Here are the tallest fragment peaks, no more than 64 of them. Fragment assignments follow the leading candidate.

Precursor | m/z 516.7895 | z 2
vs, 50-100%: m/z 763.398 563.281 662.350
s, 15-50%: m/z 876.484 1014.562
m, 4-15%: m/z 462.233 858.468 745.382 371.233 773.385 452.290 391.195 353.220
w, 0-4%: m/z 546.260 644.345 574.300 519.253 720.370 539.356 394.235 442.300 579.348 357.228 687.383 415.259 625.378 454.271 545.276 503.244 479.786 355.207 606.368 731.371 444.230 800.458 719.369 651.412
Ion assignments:
y3+: 391.195
y4+: 462.233
y5+: 563.281
y6+: 662.350
y7+: 763.398
y8+: 876.484
b4+: 371.233
b9+: 858.468
y5-H2O+: 545.276
y5-NH3+: 546.260
y6-H2O+: 644.345
y7-H2O+: 745.382
b4-H2O+: 353.220
b5-H2O+: 452.290
internal LTVT: 415.259
Plausible peptides: {"GVLTVTASER": "99%"}
Modifications: none
Calculated mass: 1031.5611 Da
Mass error: +3.2 ppm
Share of listed intensity explained: 87%
Bonds covered: 7 of 9
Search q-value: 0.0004

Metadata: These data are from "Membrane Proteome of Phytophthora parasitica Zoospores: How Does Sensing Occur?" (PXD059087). The sample analysed here came from Phytophthora nicotianae. Sample conditions: material: zoospore flagella membrane fraction; time: zoospore stage; medium: V8 liquid medium, then 2% water agar for 7 days, zoospores released in water; extract: membrane-enriched (Mem-PER), SDS-PAGE gel band in-gel tryptic digest. Peptides were produced with trypsin as the protease. Source instrument: timsTOF Pro.